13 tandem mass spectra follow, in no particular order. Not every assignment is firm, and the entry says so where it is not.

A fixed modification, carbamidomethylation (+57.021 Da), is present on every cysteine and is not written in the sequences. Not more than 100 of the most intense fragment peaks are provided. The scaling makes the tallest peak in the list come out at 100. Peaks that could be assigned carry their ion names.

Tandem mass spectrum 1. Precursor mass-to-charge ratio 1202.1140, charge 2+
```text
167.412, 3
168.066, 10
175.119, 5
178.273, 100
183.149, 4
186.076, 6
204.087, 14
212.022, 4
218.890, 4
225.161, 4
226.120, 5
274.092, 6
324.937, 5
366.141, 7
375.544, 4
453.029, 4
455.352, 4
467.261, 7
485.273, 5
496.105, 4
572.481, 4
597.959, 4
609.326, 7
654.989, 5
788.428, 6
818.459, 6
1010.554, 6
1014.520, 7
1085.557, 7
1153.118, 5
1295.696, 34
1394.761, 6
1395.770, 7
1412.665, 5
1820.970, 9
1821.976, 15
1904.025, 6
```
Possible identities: no peptide assigned
Neutral mass: 2402.213 Da

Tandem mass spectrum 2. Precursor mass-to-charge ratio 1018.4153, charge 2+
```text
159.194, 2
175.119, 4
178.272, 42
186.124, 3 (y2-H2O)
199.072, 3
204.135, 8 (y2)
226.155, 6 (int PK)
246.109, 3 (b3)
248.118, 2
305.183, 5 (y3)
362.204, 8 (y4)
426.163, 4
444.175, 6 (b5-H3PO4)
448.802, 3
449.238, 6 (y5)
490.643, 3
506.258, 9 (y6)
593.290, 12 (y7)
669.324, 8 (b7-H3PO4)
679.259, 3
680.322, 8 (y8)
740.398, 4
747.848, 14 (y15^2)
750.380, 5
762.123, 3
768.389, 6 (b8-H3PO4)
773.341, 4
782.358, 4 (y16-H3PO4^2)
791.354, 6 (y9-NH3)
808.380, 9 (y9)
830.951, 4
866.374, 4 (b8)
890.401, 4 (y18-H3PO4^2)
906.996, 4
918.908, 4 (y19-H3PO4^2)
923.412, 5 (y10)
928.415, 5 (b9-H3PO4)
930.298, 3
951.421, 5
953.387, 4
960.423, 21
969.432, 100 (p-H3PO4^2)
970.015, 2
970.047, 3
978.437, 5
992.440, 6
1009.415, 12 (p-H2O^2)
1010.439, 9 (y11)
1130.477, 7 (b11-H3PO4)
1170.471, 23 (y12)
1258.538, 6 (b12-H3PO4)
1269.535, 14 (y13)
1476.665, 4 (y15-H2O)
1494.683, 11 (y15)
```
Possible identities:
* TGSES[Phospho]PKVCSDQSSGSGTGK: 99%
Neutral mass: 2034.816 Da

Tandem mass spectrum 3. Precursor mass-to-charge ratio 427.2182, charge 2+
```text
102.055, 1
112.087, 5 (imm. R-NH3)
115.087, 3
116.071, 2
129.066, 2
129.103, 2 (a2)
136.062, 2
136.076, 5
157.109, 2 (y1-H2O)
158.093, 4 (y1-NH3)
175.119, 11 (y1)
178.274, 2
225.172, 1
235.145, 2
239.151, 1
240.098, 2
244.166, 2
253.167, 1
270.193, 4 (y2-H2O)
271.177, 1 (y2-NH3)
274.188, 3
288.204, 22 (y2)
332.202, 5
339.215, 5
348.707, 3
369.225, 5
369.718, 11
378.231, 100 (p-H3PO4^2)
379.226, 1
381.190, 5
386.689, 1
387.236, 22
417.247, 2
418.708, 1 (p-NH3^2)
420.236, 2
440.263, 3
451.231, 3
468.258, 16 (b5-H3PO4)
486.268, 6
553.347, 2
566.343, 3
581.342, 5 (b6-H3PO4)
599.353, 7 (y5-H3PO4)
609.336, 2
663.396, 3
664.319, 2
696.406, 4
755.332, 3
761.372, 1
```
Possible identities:
* GVNKS[Phospho]LR: 99%
Neutral mass: 852.422 Da

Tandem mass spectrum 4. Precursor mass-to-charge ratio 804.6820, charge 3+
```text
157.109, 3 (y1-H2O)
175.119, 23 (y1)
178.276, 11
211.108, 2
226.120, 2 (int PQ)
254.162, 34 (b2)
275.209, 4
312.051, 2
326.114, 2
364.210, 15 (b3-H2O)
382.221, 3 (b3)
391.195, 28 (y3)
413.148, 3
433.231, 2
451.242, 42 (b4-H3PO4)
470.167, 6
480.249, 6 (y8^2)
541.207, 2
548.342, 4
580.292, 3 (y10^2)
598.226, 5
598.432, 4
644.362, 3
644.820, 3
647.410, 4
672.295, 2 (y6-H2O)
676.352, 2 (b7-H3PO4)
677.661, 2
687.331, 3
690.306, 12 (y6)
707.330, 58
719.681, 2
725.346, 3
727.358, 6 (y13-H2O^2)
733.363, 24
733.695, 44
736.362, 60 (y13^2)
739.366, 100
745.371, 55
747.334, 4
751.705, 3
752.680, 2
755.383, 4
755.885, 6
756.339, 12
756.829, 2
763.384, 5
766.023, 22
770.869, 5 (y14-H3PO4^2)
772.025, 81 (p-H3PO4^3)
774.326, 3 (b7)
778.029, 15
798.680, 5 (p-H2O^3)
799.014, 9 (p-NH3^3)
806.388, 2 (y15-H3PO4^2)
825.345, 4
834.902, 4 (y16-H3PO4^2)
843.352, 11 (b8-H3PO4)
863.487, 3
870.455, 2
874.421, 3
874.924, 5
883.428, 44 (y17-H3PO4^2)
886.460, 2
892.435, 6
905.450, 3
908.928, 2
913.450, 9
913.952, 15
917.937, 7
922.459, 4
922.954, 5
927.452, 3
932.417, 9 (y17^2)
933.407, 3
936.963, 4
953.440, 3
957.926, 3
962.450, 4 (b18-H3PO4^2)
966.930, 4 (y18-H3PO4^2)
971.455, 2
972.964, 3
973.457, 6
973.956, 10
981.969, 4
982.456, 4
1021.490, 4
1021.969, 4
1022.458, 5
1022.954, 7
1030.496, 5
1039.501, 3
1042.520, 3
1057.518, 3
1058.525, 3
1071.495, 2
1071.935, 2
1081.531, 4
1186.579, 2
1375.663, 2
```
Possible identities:
* RPQS[Phospho]PGAS[Phospho]PSQAERLPSDSER: 75%
* RPQS[Phospho]PGASPS[Phospho]QAERLPSDSER: 25%
Localization is not certain.
Neutral mass: 2411.024 Da

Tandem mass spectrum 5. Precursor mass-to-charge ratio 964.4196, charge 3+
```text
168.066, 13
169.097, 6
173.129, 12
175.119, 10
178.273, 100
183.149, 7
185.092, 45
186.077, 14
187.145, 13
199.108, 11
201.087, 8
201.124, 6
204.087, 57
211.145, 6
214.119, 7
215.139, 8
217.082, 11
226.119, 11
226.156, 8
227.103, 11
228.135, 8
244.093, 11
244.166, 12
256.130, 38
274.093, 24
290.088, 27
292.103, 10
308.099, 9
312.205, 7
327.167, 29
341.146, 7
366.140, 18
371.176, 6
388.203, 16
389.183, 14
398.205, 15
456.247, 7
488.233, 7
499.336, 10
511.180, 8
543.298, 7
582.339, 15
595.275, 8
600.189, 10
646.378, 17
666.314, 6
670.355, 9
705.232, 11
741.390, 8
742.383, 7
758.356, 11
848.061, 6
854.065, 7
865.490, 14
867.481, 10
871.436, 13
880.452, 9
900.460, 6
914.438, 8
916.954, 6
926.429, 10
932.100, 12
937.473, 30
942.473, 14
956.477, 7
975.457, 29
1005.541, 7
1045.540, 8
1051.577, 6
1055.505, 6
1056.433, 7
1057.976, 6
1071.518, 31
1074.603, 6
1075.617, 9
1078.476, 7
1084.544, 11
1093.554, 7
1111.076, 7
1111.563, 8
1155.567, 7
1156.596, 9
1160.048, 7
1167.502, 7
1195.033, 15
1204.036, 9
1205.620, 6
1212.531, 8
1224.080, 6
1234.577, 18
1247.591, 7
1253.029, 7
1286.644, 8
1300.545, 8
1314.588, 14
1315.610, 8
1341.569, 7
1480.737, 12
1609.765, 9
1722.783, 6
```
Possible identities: unknown
Neutral mass: 2890.237 Da

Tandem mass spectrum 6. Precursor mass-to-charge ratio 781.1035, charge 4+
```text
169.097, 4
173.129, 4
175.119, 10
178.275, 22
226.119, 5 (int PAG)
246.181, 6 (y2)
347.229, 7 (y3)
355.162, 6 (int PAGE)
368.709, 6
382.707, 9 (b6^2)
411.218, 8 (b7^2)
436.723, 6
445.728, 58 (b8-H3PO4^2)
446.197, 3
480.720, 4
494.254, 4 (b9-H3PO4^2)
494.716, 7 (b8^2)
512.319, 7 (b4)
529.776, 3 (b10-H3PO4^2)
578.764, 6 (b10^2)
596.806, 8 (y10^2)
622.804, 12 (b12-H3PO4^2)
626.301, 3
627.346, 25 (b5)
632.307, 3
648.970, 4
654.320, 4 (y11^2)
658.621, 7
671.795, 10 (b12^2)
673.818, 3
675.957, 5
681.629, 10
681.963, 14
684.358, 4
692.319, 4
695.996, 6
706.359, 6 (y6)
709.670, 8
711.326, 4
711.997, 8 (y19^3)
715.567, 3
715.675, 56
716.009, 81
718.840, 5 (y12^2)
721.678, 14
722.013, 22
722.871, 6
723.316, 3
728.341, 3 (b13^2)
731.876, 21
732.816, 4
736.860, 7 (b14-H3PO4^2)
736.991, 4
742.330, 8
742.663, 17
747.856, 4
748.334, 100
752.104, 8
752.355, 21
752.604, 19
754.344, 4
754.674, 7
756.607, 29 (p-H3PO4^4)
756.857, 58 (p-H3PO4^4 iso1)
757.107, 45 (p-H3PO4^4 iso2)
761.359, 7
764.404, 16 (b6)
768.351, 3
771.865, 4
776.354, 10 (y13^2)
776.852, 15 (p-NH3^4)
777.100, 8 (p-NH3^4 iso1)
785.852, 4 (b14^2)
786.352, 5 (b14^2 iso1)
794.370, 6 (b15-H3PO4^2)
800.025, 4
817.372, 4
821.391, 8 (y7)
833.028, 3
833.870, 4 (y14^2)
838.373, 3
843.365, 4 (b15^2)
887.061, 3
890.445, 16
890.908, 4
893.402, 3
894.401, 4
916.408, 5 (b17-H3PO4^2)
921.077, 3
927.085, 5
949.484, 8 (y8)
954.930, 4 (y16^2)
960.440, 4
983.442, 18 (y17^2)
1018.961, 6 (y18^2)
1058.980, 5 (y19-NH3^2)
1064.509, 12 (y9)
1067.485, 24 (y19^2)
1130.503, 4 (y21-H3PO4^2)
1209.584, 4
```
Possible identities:
* RILEDHGS[Phospho]PAGEIDDEDKDKDETETVK: 99%
Neutral mass: 3120.385 Da

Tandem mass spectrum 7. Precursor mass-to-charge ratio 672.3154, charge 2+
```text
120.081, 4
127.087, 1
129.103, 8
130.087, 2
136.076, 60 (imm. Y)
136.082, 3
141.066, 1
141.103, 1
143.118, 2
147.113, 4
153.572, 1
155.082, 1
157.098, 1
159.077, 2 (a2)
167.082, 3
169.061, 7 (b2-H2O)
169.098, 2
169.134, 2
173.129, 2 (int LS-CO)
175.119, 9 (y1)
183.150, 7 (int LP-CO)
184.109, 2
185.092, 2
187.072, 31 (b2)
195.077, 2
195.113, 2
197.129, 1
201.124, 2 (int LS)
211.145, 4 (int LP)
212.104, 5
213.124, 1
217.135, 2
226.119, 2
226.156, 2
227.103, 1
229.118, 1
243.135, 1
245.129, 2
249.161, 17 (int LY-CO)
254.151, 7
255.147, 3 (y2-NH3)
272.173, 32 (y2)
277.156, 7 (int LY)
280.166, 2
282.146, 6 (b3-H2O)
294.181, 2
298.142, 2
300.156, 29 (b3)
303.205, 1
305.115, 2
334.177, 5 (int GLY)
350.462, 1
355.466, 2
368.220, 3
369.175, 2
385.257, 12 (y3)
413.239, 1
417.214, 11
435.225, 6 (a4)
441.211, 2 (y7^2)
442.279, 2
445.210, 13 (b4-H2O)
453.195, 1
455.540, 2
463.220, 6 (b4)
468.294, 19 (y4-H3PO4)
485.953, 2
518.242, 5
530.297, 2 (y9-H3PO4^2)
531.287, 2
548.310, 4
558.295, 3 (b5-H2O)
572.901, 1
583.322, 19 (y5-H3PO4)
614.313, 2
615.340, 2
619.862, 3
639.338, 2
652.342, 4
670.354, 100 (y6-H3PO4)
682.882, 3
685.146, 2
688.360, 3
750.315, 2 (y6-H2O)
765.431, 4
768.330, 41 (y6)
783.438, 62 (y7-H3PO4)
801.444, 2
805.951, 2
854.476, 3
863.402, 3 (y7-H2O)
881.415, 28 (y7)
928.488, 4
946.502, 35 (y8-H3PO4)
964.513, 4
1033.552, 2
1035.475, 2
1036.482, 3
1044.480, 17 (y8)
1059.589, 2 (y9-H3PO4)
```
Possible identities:
* EGLYLSDT[Phospho]LPR: 98%
Neutral mass: 1342.616 Da

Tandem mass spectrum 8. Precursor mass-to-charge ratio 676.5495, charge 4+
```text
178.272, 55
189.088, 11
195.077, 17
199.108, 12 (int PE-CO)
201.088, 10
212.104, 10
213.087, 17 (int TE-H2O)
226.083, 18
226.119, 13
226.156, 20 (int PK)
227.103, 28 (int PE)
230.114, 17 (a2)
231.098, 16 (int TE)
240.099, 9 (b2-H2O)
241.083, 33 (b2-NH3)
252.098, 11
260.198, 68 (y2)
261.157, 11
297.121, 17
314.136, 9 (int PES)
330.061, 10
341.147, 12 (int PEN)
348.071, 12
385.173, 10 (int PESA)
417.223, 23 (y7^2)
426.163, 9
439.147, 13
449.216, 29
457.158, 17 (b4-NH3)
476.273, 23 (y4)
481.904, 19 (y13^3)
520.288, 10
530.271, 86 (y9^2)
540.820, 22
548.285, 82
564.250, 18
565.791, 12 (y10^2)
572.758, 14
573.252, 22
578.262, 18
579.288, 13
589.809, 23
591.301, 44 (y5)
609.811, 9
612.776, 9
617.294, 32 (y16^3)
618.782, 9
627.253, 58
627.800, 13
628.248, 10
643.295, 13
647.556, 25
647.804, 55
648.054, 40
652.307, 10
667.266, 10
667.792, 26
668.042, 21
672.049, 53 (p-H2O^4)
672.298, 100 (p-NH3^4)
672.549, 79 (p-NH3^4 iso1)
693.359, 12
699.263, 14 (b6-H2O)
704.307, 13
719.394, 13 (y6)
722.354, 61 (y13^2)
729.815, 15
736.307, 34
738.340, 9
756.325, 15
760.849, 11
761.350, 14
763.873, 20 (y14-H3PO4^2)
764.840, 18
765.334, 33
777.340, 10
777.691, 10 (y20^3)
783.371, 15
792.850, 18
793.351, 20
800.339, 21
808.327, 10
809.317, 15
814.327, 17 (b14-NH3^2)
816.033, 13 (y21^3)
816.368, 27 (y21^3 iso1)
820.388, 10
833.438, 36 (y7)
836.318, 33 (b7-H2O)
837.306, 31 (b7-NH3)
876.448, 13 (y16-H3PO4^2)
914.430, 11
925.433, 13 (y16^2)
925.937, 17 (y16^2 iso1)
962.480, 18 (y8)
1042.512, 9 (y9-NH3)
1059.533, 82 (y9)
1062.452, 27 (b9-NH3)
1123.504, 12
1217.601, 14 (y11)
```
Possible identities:
* QEDTENHPKT[Phospho]PESAPENKDSELK: 99%
Neutral mass: 2702.169 Da

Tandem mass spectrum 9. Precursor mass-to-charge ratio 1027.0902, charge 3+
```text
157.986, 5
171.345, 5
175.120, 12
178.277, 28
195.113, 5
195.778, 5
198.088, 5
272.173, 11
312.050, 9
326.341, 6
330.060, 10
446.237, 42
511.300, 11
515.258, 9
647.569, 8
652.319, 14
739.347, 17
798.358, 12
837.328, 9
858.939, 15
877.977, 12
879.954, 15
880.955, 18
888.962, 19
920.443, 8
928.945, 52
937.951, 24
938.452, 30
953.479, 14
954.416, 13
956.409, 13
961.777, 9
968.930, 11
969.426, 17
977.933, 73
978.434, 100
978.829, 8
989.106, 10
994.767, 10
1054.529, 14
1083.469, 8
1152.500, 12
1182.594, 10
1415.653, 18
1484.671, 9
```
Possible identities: unknown
Neutral mass: 3078.249 Da

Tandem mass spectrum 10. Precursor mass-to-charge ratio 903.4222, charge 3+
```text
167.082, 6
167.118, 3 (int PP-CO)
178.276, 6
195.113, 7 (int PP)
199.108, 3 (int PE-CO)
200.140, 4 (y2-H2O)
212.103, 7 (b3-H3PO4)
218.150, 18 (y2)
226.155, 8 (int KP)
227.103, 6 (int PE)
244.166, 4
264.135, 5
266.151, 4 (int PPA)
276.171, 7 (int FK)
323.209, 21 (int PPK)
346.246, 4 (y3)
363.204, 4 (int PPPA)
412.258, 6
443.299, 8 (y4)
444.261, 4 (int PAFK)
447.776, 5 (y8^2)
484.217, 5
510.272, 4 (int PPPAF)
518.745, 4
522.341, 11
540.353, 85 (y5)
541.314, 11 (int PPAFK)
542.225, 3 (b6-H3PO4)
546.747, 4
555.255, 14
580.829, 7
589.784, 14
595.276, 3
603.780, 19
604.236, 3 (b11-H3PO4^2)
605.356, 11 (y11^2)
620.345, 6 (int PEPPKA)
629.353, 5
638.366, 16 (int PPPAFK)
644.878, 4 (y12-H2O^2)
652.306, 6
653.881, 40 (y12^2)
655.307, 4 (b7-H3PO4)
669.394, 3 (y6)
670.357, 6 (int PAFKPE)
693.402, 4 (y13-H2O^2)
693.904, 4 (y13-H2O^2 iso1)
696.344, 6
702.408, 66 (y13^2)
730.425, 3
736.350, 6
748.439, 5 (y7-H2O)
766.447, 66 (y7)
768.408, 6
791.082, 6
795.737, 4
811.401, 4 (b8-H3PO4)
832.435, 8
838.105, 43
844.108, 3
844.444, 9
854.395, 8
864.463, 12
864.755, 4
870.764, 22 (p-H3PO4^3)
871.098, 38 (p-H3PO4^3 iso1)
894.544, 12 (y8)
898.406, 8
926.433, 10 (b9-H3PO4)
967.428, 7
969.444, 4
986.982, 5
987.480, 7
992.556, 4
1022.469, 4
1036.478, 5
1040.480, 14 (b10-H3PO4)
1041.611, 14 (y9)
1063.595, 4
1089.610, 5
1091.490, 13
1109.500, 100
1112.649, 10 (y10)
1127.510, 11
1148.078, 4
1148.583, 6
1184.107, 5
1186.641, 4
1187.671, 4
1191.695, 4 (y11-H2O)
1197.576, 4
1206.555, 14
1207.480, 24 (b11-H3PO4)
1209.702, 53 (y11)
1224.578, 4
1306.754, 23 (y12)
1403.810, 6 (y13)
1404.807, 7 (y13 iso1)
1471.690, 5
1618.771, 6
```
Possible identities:
* AAS[Phospho]SDQLRDNS[Phospho]PPPAFKPEPPKAK: 55%
* AASS[Phospho]DQLRDNS[Phospho]PPPAFKPEPPKAK: 40%
Localization is not certain.
Neutral mass: 2707.245 Da

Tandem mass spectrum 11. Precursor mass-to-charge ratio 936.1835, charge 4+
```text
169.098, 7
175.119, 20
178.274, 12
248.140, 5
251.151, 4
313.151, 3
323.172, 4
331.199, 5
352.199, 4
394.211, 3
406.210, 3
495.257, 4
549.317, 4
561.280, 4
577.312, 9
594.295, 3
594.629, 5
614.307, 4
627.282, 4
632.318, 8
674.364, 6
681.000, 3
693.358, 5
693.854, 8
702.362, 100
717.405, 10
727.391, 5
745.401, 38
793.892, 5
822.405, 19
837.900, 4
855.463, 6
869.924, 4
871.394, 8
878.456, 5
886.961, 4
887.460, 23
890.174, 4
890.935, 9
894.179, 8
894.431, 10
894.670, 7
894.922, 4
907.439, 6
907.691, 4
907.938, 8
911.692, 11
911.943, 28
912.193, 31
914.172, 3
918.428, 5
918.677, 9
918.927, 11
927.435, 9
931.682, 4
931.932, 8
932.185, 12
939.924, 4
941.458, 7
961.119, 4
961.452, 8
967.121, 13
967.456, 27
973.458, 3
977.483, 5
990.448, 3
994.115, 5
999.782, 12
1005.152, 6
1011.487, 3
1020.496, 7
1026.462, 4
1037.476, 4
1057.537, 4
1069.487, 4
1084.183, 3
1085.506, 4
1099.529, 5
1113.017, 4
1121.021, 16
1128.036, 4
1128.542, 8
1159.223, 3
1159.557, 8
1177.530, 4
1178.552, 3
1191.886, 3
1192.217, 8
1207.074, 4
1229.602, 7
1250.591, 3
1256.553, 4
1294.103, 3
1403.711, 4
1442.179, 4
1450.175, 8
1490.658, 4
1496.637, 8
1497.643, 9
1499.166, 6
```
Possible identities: no confident match
Neutral mass: 3740.705 Da

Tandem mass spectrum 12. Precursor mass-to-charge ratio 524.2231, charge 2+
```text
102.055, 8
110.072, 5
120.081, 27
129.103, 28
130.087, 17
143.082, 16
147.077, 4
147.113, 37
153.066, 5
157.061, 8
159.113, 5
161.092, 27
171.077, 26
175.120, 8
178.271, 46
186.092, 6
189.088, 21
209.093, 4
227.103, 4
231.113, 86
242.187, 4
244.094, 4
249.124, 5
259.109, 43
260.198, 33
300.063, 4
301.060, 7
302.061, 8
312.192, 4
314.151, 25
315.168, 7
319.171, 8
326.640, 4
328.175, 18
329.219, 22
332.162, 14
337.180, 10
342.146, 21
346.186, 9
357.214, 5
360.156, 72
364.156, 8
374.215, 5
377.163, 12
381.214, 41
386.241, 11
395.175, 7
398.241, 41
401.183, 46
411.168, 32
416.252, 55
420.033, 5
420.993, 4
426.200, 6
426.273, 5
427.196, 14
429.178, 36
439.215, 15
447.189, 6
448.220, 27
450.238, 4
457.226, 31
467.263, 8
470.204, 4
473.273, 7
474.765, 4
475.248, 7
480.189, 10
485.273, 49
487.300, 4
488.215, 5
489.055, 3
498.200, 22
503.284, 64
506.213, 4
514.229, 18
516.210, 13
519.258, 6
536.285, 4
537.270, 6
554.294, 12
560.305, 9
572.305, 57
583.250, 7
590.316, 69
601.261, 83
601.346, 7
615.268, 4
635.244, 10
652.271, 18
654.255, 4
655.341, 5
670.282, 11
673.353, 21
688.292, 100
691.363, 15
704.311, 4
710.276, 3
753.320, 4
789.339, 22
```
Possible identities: unidentified
Neutral mass: 1046.432 Da

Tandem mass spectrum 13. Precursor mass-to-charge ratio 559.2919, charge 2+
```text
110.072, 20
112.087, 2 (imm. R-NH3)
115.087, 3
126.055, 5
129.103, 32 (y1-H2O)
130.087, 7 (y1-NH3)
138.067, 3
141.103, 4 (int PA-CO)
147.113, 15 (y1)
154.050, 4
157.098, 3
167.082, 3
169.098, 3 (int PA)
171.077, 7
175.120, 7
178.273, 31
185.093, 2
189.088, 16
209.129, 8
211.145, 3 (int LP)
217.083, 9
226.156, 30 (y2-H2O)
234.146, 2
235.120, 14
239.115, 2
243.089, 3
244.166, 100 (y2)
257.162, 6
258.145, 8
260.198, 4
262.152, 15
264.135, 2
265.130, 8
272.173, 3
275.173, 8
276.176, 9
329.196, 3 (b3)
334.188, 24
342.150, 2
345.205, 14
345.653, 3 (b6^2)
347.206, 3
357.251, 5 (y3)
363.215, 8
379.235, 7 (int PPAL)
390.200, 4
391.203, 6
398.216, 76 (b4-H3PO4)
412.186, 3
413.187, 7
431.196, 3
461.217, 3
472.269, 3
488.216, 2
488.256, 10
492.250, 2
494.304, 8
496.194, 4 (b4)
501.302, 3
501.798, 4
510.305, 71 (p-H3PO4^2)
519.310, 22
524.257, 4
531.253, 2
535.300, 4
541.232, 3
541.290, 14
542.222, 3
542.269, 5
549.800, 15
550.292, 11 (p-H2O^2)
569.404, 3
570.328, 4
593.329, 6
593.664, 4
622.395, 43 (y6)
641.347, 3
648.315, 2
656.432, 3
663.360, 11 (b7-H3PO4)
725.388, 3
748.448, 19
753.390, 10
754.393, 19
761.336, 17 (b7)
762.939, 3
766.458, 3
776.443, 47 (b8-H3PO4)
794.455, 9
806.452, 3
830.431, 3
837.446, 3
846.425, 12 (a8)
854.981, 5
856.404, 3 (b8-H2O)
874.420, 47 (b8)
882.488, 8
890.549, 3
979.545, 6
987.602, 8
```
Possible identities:
* RTAS[Phospho]PPALPK: 99%
Neutral mass: 1116.569 Da

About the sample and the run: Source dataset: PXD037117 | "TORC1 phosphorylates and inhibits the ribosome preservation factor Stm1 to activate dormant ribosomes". Organisms in this study: Saccharomyces cerevisiae and Homo sapiens. The instrument used was Orbitrap Fusion Lumos.